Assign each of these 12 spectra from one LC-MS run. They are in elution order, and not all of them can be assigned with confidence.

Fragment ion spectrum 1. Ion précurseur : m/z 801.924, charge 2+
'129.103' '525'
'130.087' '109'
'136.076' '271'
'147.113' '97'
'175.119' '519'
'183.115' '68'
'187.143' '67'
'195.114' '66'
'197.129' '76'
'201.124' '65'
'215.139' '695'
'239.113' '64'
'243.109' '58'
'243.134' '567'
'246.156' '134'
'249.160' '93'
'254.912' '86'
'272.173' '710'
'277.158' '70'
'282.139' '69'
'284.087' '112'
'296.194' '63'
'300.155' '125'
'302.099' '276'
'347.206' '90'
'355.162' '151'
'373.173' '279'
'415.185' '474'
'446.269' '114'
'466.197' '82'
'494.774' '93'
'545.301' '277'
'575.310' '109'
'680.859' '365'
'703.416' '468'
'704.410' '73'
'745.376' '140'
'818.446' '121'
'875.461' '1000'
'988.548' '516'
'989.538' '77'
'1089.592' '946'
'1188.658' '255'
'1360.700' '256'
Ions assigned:
y8 875.461
y10 1089.592
a2 215.139
b2 243.134
y1 175.119
y9 988.548
b4 415.185
y6 703.416
y13++ 680.859
int DKE 373.173
y10++ 545.301
int EGD 302.099
y13 1360.700
y11 1188.658
int DKE-H2O 355.162
y14++ 745.376
y2 246.156
b3 300.155
y7 818.446
y4 446.269
int EGD-H2O 284.087
y5 575.310
y9++ 494.774
y3 347.206
int VT-H2O 183.115
int VT 201.124
Candidate peptides:
1) LEGDVTLGDKEVTAR, confident
Stretches of unproven order: none

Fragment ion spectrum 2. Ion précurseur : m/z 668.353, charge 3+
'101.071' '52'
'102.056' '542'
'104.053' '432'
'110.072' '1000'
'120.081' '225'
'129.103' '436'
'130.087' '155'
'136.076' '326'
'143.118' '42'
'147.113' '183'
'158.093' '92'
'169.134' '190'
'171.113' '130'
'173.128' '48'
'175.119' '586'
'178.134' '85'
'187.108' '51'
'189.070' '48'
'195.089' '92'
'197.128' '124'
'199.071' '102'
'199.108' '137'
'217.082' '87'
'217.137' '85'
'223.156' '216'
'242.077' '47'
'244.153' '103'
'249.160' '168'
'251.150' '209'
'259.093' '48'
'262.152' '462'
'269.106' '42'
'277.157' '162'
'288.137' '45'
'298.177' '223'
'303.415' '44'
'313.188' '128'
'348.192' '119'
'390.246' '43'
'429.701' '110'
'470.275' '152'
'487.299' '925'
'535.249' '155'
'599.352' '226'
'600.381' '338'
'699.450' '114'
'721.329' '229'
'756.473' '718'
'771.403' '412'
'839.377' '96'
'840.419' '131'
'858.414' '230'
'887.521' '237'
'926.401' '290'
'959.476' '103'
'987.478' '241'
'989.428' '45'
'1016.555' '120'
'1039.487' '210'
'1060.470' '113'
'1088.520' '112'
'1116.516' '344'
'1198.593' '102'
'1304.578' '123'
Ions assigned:
y4 487.299
y7 756.473
y1 175.119
Imm-E 102.056
Imm-M 104.053
b7 771.403
b10 1116.516
y5 600.381
b9 987.478
y8 887.521
b5 599.352
int IPS 298.177
y4-NH3 470.275
b8-H2O 840.419
int PSK 313.188
b12 1304.578
y9 1016.555
y6 699.450
a10 1088.520
a9 959.476
y4++ 244.153
int SE-H2O 199.071
y1-NH3 158.093
int SE 217.082
int EE 259.093
int MG 189.070
int MGV 288.137
y3 390.246
Candidate peptides:
1) RVTLEGDSEEMGVIPSKR, confident
Stretches of unproven order: R1-E5, G6-D7, S8-E9, S16-K17
Likely also present: IYAMHWGTDSR (2+), giving y2 262.152, b2 277.157, b3 348.192, y5 535.249, y6 721.329, y8 989.428, y9 1060.470

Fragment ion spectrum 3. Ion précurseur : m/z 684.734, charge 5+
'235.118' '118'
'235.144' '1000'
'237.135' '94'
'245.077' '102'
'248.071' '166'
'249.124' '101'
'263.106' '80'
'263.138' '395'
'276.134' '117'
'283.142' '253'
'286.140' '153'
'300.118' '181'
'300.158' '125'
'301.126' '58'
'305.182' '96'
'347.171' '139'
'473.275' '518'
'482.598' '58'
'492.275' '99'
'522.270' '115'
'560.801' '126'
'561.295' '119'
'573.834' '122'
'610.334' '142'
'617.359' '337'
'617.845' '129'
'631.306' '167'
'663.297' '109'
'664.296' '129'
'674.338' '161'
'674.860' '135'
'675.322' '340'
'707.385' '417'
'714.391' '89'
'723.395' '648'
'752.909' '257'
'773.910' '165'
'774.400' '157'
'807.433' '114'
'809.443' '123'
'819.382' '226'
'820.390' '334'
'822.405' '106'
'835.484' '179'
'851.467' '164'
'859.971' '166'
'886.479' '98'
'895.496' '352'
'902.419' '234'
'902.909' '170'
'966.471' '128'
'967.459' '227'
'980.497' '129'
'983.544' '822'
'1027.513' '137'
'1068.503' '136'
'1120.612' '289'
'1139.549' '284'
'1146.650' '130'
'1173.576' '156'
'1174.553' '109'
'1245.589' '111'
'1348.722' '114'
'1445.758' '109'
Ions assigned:
y14++ 723.395
y5 473.275
y7 707.385
y12++ 617.359
int PAN 283.142
int PDS 300.118
y8 835.484
y15++ 773.910
int GEV 286.140
y6 610.334
b3 347.171
y13++ 674.860
y11 1146.650
y11++ 573.834
int FQFV 522.270
y13 1348.722
b11 1245.589
y14 1445.758
y3 305.182
y14-H2O++ 714.391
y14+++ 482.598
Candidate peptides:
1) AFQFVETHGEVC(cam)PANWTPDSPTIKPHPAASK, fairly confident
Stretches of unproven order: A1-Q3, F4-V11, C12-W16, P21-I23, P27-A28, A29-K31

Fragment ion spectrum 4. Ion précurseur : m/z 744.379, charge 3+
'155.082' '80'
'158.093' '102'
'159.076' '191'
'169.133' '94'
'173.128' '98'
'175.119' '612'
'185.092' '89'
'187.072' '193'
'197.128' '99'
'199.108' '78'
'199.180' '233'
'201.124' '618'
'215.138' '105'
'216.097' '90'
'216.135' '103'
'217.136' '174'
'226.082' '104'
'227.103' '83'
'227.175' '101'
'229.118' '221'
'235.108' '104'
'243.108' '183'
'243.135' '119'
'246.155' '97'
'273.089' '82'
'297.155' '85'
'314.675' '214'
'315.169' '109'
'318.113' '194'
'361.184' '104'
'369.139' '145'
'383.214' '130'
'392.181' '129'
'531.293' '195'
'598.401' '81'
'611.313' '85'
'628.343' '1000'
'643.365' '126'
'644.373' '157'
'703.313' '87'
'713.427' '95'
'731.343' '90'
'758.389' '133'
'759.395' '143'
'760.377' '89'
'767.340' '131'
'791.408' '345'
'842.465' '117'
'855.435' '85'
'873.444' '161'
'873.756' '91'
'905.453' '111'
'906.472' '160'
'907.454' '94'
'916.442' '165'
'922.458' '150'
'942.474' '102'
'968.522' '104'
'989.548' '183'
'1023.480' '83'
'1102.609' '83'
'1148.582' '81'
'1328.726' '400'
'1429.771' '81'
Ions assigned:
y11 1328.726
b3 318.113
b2 187.072
a2 159.076
y8 989.548
y7 842.465
y6 713.427
y9 1102.609
y5 598.401
y12 1429.771
Candidate peptides:
1) DAMLENQTPELFEDVVRPK, confident
Stretches of unproven order: D1-A2, L4-Q7, P9-E10, V15-K19

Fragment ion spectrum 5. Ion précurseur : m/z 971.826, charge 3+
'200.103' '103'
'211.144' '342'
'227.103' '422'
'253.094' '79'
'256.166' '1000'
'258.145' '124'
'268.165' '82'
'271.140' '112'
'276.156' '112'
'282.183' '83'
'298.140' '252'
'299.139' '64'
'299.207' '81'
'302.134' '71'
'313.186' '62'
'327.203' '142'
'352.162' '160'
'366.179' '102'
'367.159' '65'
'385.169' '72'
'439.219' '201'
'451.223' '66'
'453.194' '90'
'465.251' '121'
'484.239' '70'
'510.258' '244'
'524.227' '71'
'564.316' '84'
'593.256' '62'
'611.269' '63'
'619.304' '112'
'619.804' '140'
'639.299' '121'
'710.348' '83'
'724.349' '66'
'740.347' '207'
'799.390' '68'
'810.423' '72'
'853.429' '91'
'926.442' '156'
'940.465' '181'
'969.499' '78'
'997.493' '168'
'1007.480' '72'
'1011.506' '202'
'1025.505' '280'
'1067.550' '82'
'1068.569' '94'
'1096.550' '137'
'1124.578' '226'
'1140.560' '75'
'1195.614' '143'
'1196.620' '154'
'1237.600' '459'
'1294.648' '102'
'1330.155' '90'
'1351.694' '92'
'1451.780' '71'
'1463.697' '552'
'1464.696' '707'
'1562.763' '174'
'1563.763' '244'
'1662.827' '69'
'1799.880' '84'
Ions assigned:
b3 256.166
y13 13C 1464.696
y13 1463.697
y11 1237.600
int PEA 298.140
y4 510.258
y14 13C 1563.763
y6 740.347
y9 1011.506
y3 439.219
y8 940.465
y14 1562.763
int DHV 352.162
b4 327.203
y11++ 13C 619.804
y2-H2O 258.145
y5 639.299
y2 276.156
y11++ 619.304
int IDH 366.179
b14 1351.694
y7 853.429
a4 299.207
int TEA 302.134
int PEPEAS 611.269
int ALAG 313.186
Candidate peptides:
1) AALAGGTTMIIDHVVPEPEASLTEAYEK, confident
Stretches of unproven order: A1-L3, G5-V14, P16-E17, P18-E19, E27-K28

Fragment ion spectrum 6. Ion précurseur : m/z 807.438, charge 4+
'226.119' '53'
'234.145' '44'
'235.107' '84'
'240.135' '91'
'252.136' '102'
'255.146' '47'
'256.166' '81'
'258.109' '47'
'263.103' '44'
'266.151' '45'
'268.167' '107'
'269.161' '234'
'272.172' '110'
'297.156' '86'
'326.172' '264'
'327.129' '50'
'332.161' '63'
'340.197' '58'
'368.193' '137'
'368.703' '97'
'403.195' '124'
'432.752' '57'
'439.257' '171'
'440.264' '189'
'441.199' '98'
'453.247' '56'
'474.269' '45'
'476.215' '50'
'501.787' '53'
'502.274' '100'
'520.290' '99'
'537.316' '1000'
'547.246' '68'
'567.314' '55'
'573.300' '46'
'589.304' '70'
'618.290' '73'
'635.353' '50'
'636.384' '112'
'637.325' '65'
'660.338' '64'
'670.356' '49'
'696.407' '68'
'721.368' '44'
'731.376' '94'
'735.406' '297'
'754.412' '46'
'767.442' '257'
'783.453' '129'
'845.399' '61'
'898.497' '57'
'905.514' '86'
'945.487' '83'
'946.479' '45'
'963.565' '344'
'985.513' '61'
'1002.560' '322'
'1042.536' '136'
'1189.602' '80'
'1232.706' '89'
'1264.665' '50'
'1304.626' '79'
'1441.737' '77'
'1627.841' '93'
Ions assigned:
y5 537.316
b11 963.565
b9 767.442
y5++ 269.161
y4 440.264
int PLLD 439.257
int PAAGA 368.193
y10 1042.536
y7 783.453
y6 636.384
y2 272.172
int APV 268.167
y5-NH3 520.290
y15 1627.841
int PAA 240.135
b14 1232.706
int PAAG 297.156
b21++ 905.514
int DF-CO 235.107
y11 1189.602
y12 1304.626
b8 696.407
y9 985.513
b8-NH3++ 340.197
b10++ 432.752
int GAP 226.119
y2-NH3 255.146
int PPA 266.151
int DF 263.103
Candidate peptides:
1) KPAAGLSAAPVPTAPAAGAPLLDFGSDFVPPAPR, fairly confident
Stretches of unproven order: K1-A8, P12-A14, P15-A19, P20-L21, S26-D27, P31-A32, P33-R34

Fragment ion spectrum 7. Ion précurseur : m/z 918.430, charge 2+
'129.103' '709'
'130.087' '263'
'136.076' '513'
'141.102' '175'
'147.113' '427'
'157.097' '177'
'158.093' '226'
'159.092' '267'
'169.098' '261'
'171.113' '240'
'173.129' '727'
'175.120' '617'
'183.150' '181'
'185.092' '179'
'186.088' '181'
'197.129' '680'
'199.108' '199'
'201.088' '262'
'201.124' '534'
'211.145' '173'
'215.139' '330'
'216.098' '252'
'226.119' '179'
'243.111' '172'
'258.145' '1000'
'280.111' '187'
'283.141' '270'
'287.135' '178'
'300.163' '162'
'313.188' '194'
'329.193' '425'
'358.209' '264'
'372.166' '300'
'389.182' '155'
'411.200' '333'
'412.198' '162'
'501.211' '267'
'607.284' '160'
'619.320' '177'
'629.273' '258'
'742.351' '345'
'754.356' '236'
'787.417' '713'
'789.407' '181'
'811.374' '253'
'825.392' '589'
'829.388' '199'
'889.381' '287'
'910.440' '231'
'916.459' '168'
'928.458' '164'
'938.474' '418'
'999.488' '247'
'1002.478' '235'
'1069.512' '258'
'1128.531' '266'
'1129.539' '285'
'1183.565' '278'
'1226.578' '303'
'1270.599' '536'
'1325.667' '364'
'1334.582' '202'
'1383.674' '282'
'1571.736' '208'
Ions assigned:
b3 258.145
a2 173.129
y1 175.120
y7-CH4SO 825.392
b2 201.124
Imm-Y 136.076
y3-CH4SO 329.193
y8-CH4SO 938.474
y7 889.381
y12-CH4SO 1383.674
y10-CH4SO 1183.565
y9-CH4SO 1069.512
y6-CH4SO 754.356
y8 1002.478
y1-NH3 158.093
y14-CH4SO 1571.736
y11 1334.582
y5-CH4SO 607.284
b4 389.182
Candidate peptides:
1) TVGMLSNMIAFYDM(ox)AR, fairly confident
Stretches of unproven order: T1-V2, S6-M8, A10-A15
Likely also present: AYHEQLSVAEITNAC(cam)FEPANQMVK (3+), giving y1 147.113, b3 372.166, b4 501.211, y5 619.320, b5 629.273, b6 742.351, y7 787.417, b7 829.388, y8 916.459, b8 928.458, b9 999.488, b10 1128.531

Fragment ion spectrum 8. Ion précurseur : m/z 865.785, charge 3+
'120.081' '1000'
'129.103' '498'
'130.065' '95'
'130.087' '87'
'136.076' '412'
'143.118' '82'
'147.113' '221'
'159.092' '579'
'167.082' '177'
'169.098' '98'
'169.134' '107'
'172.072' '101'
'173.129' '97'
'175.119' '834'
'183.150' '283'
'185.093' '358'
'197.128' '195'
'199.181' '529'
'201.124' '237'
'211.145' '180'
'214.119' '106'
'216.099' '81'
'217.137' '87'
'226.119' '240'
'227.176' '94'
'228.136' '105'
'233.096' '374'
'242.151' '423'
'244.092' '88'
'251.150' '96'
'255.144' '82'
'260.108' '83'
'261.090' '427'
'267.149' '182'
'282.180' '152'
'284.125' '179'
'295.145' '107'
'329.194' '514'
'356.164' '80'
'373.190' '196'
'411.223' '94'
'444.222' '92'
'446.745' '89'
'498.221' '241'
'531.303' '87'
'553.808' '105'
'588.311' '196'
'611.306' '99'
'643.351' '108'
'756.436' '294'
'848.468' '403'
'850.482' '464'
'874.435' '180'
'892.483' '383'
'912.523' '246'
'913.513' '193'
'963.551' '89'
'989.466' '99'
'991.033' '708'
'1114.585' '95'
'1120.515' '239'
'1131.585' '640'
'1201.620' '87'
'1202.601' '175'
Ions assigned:
Imm-F 120.081
y1 175.119
y18++ 991.033
y10 1131.585
b2 261.090
y7 848.468
a2 233.096
int MIQ 373.190
y5 588.311
int DPA 284.125
b22-NH3++ 1202.601
b3-H2O 356.164
Candidate peptides:
1) EMIQLPGTRPILDPADFLGLQDR, fairly confident
Stretches of unproven order: E1-M2, I3-L5, P6-D13, P14-D16, F17-L18, G19-D22

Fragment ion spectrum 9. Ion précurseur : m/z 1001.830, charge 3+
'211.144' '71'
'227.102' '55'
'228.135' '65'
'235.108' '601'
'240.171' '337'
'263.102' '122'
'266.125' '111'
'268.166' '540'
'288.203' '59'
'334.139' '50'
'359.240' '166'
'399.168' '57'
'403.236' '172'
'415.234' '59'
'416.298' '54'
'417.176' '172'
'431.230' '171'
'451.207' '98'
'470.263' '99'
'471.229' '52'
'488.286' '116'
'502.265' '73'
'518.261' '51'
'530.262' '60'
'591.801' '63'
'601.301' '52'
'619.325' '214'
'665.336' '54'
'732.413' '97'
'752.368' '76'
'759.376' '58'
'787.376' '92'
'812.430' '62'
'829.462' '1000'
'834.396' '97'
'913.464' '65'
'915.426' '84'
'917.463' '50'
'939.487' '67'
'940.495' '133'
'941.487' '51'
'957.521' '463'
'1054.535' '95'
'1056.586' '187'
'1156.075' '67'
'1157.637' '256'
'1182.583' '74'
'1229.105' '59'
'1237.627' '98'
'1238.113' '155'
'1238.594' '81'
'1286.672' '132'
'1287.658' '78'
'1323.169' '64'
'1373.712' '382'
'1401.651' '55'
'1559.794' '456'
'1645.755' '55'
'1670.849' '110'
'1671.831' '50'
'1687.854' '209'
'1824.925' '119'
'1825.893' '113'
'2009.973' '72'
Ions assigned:
y7 829.462
a2 235.108
int PGI 268.166
y8 957.521
y13 1559.794
y12 1373.712
y10 1157.637
y5 619.325
y14 1687.854
y9 1056.586
b4 417.176
int PGIY 431.230
y3 359.240
y8-NH3 940.495
y11 1286.672
b2 263.102
y15 1824.925
y4 488.286
int HQ 266.125
y8-H2O++ 470.263
y21++ 1237.627
int NAHQ 451.207
y6 732.413
a5 502.265
y17 2009.973
int PI 211.144
y20++ 1156.075
int IN 228.135
y7-NH3 812.430
b5 530.262
y7++ 415.234
y2 288.203
y21-NH3++ 1229.105
b4-H2O 399.168
int PIME 471.229
int PGIYS 518.261
Candidate peptides:
1) DFPGIYSTINAHQWSETVQPIMEALR, confident
Stretches of unproven order: D1-F2, P3-G4, S7-I9, N10-A11, L25-R26

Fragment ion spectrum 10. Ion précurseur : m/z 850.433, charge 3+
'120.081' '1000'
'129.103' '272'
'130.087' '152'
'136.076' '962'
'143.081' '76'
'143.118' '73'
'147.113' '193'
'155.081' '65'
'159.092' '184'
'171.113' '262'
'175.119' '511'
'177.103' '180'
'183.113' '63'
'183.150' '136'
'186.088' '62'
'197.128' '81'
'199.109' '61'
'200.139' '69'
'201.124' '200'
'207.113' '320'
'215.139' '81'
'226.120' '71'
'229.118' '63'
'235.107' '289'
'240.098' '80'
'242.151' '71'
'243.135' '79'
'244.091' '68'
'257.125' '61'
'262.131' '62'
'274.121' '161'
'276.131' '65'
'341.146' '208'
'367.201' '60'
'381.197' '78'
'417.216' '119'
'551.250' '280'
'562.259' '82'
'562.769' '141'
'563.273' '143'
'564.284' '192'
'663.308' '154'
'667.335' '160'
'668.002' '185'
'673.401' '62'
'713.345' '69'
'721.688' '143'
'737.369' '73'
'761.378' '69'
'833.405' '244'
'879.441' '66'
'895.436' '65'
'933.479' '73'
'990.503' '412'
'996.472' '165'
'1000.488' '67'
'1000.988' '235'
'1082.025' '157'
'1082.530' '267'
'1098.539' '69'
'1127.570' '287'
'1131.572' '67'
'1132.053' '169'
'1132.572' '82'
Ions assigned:
Imm-Y 136.076
y1 175.119
y9 990.503
y10 1127.570
a2 171.113
int PQD 341.146
y10++ 564.284
y13-NH3++ 737.369
y8 933.479
b8-NH3 879.441
y6 673.401
b2 199.109
Candidate peptides:
1) TPQDLEIVYSYLHGMEALSNLR, fairly confident
Stretches of unproven order: T1-P2, Q3-L12, M15-E16, A17-L21

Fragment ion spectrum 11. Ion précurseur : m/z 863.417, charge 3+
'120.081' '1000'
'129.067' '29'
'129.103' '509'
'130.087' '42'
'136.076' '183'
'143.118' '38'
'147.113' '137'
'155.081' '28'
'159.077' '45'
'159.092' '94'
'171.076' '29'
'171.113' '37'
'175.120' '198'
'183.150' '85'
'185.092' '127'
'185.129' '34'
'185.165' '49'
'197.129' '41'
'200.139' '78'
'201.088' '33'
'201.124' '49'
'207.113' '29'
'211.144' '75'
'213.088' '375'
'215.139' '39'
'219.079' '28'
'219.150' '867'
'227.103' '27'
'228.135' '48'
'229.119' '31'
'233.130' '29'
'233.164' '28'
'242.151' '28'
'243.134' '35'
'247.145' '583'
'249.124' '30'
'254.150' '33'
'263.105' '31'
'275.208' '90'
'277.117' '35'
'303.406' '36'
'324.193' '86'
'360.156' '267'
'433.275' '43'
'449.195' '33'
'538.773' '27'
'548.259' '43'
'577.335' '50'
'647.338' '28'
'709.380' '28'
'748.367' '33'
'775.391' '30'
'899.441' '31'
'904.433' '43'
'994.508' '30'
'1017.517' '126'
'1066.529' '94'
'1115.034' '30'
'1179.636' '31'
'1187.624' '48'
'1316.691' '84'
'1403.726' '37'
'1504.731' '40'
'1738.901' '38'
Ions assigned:
Imm-F 120.081
a2 219.150
b2 247.145
y1-H2O 129.103
int PD 213.088
int PDF 360.156
y1 147.113
int PD-CO 185.092
y9 1066.529
y2 275.208
int IP-CO 183.150
y11 1316.691
int AK 200.139
int IP 211.144
int ID-CO 201.124
int SA 159.077
y4 433.275
y1-NH3 130.087
b13-H2O 1504.731
int EL-CO 215.139
y12 1403.726
int EL 243.134
int FE 277.117
int DF 263.105
int ID 229.119
y10 1179.636
y19++ 1115.034
int FT 249.124
int MS 219.079
y6 709.380
Candidate peptides:
1) FVIPDFMSFTSHIDELFESAKK, fairly confident
Stretches of unproven order: F1-V2, P4-T10, D14-L16, F17-E18, S19-A20

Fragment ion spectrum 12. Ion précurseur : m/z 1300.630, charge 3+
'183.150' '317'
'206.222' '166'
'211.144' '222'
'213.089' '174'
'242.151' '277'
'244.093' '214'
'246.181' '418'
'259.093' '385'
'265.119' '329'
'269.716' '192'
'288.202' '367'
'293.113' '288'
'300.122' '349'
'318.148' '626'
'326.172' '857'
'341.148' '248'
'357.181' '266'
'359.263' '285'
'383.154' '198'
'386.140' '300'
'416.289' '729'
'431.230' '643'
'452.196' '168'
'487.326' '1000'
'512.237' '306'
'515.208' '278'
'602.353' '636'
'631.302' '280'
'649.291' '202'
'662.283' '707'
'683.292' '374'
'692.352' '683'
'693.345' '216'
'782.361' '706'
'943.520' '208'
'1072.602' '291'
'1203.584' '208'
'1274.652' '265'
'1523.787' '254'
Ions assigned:
y5 487.326
int PLD 326.172
y4 416.289
int PSDTNF 662.283
y6 602.353
y2 246.181
int PSD 300.122
a2 265.119
int PLDGE 512.237
y10 1072.602
b2 293.113
y3 359.263
int PSDTN 515.208
int AGL 242.151
y12 1274.652
y13-H2O++ 693.345
int GEG 244.093
Candidate peptides:
1) EYFPLDGEGNVIPSDTNFVDTWEAMEELVDAGLVK, tentative

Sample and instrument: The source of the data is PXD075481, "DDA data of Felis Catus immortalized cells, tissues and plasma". Organism: Felis catus. Recorded for this sample: material: brain tissue; health: healthy. The proteins were cleaved with trypsin. The instrument was Q Exactive HF, and the fragmentation method was HCD.